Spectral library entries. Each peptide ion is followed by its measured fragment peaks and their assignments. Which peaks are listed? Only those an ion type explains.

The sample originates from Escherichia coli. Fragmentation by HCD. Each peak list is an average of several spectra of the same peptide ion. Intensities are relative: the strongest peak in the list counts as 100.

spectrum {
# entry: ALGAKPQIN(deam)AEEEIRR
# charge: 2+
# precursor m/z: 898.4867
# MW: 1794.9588
175.119   66.7 <y1>
185.128   7.4 <b2>
200.139   16.2 <int. AK>
226.118   4.2 <int. PQ>
257.160   10.4 <int. GAK>
285.192   19.8 <a4>
313.187   35.7 <b4>
441.282   12.4 <b5>
444.304   12.8 <y3>
454.230   4.3 <int. PQIN(deam)>
573.346   8.7 <y4>
678.351   26.2 <y11^2>
702.389   9.2 <y5>
742.401   10.6 <y12^2>
779.475   19.6 <b8>
806.432   12.4 <y14^2>
876.490   5.8 <b9-18>
877.482   7.2 <b9-17>
884.456   4.6 <y7-18>
885.448   7.1 <y7-17>
889.482   55.9 <precursor-18^2>
889.979   88.7 <precursor-17^2>
894.503   74.6 <b9>
902.468   100.0 <y7>
999.487   6.0 <y8-18>
1000.474   6.4 <y8-17>
1001.461   5.8 <y8-17+i>
1017.495   29.4 <y8>
1094.593   3.9 <b11>
1130.583   5.4 <y9>
1223.634   3.8 <b12>
1337.684   18.6 <y11-18>
1338.676   23.5 <y11-17>
1355.701   39.8 <y11>
1621.861   21.4 <b15>
}
Match probability: 99%

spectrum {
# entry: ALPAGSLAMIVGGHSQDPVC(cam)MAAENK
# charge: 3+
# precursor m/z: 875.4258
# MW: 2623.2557
185.128   23.4 <b2>
201.087   5.9 <int. AE>
201.123   6.7 <int. SL>
226.118   55.2 <int. PAG>
243.145   4.6 <y2-18>
244.129   19.4 <y2-17>
261.155   48.5 <y2>
282.181   11.8 <b3>
313.150   43.7 <int. PAGS>
357.158   5.4 <int. PVC(cam)>
363.115   5.9 <int. C(cam)MA>
372.187   12.2 <y3-18>
390.198   17.2 <y3>
461.234   32.1 <y4>
469.277   12.3 <a6>
479.261   16.5 <b6-18>
497.271   36.6 <b6>
532.272   24.2 <y5>
663.312   13.7 <y6>
800.844   8.7 <y15^2>
814.050   6.2 <y24^3>
823.343   27.5 <y7>
850.379   10.5 <y16^2>
906.920   8.1 <y17^2>
972.441   11.2 <y18^2>
1007.959   17.0 <y19^2>
1019.463   100.0 <y9>
1064.504   8.5 <y20^2>
1134.491   20.5 <y10>
1136.517   16.0 <y22^2>
1172.045   11.1 <y23^2>
1220.573   9.8 <y24^2>
1262.549   9.0 <y11>
1349.590   35.8 <y12>
1486.637   6.8 <y13>
1543.659   6.0 <y14>
1600.682   27.0 <y15>
1699.750   14.6 <y16>
1812.827   6.8 <y17>
}
Match probability: 99%

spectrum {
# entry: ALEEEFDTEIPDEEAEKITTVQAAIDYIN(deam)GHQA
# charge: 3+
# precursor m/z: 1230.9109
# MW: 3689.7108
259.092   26.0 <int. EE>
310.114   9.1 <int. N(deam)GH>
314.171   21.9 <b3>
355.172   19.5 <y3>
370.124   12.6 <int. EEE-18>
388.135   20.9 <int. EEE>
412.193   36.1 <y4>
438.172   13.5 <int. N(deam)GHQ>
443.215   21.7 <b4>
471.171   11.7 <int. PDEE>
527.221   100.0 <y5>
542.207   10.0 <int. PDEEA>
544.261   9.5 <a5>
572.255   29.8 <b5>
640.305   25.8 <y6>
671.250   20.7 <int. PDEEAE>
719.323   16.7 <b6>
803.367   47.9 <y7>
834.349   17.2 <b7>
917.383   15.1 <b8-18>
918.393   56.4 <y8>
935.395   19.1 <b8>
1031.481   37.3 <y9>
1046.428   27.7 <b9-18>
1064.440   35.6 <b9>
1102.516   40.3 <y10>
1159.512   12.7 <b10-18>
1173.553   38.9 <y11>
1177.530   22.3 <b10>
1248.606   12.3 <y23-18^2>
1257.613   87.7 <y23^2>
1283.603   9.2 <y12-18>
1284.591   30.0 <y12-17>
1301.613   35.8 <y12>
1314.153   19.9 <y24^2>
1378.666   9.9 <y25^2>
1400.682   21.1 <y13>
1429.191   13.4 <y26^2>
1483.727   12.2 <y14-18>
1486.716   15.1 <y27^2>
1501.728   25.2 <y14>
1560.241   14.5 <y28^2>
1602.777   40.4 <y15>
1715.860   17.2 <y16>
2514.183   8.5 <y23>
}
Match probability: 99%

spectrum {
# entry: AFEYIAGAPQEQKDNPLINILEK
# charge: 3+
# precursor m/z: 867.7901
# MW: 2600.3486
101.071   9.7 <Imm-Q>
120.081   74.9 <Imm-F>
129.102   30.4 <y1-18>
136.076   44.2 <Imm-Y>
147.113   21.5 <y1>
191.118   67.6 <a2>
219.113   85.9 <b2>
242.150   19.6 <int. IAG>
265.119   14.2 <int. EY-28>
277.119   13.0 <int. FE>
293.113   21.1 <int. EY>
348.155   66.7 <b3>
389.240   21.1 <y3>
440.184   14.3 <int. FEY>
511.217   33.6 <b4>
616.369   30.2 <y5>
881.463   18.0 <y15-17^2>
889.987   89.7 <y15^2>
925.496   17.7 <y16^2>
939.591   20.7 <y8>
954.016   62.2 <y17^2>
989.533   100.0 <y18^2>
1046.071   40.6 <y19^2>
1127.596   20.6 <y20^2>
1128.108   32.7 <y20^2+i>
}
Match probability: 99%

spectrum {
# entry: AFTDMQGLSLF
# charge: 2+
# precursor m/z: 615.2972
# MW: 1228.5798
120.081   100.0 <Imm-F>
143.118   4.0 <int. GL-28>
166.087   55.5 <y1>
171.113   3.8 <int. GL>
186.088   2.4 <int. QG>
191.118   29.5 <a2>
217.082   3.6 <int. TD>
219.113   17.2 <b2>
240.135   9.4 <int. GLS-18>
247.076   2.2 <int. DM>
249.124   2.0 <int. FT>
258.145   6.7 <int. GLS>
260.107   7.4 <int. MQ>
279.171   12.9 <y2>
299.171   3.4 <int. QGL>
302.152   1.9 <b3-18>
317.128   3.6 <int. MQG>
320.162   3.4 <b3>
346.141   2.4 <int. FTD-18>
348.122   3.3 <int. TDM>
364.151   5.6 <int. FTD>
365.149   1.8 <int. FTD+i>
375.133   1.8 <int. DMQ>
386.203   1.8 <int. QGLS>
417.178   3.7 <b4-18>
432.155   3.1 <int. DMQG>
435.188   5.0 <b4>
476.183   3.3 <int. TDMQ>
548.220   2.1 <b5-18>
566.229   3.4 <b5>
676.275   3.4 <b6-18>
694.287   2.2 <b6>
733.299   4.5 <b7-18>
751.306   3.4 <b7>
846.385   1.6 <b8-18>
933.417   3.4 <b9-18>
}
Match probability: 99%